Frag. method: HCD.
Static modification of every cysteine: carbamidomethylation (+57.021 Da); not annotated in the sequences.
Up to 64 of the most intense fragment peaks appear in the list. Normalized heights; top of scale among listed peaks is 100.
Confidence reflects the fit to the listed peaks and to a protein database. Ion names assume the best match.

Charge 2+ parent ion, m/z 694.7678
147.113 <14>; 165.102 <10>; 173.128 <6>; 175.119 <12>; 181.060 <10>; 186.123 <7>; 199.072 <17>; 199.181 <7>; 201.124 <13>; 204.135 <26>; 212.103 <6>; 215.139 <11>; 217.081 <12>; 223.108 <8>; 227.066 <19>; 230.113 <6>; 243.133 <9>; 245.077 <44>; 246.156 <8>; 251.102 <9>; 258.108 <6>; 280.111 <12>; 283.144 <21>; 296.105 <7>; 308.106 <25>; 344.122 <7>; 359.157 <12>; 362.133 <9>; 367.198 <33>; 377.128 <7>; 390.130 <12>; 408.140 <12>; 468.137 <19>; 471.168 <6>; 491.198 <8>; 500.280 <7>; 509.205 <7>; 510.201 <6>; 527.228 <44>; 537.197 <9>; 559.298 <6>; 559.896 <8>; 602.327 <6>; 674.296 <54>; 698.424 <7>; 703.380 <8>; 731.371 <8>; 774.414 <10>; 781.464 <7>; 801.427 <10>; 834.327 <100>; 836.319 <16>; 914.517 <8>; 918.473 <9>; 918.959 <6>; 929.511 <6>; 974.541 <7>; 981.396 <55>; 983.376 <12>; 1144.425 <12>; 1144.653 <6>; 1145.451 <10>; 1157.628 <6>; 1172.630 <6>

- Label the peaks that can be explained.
  - 147.113: y1
- 204.135: y2
- 367.198: y3
- 527.228: y4
- 674.296: y5
- 834.327: y6
- 981.396: y7
- 491.198: y7^2
- 245.077: b2
- 408.140: b3
- 186.123: y2-H2O
- 510.201: y4-NH3
- 227.066: b2-H2O
- 390.130: b3-H2O
- 537.197: b4-H2O
- 217.081: a2
- 280.111: int FC-CO
- 308.106: int FC
- 468.137: int CFC
- 471.168: int YFC

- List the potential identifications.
  EDYFCFCYGK (very strong)

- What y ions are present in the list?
  y1, y2, y3, y4, y5, y6 and y7.

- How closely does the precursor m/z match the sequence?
  That is an error of -0.2 ppm, since the calculated m/z is 694.7679.

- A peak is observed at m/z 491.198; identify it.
  The ion y7^2 accounts for m/z 491.198: the last 7 residues (FCFCYGK), charge 2+.

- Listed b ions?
  b2 and b3.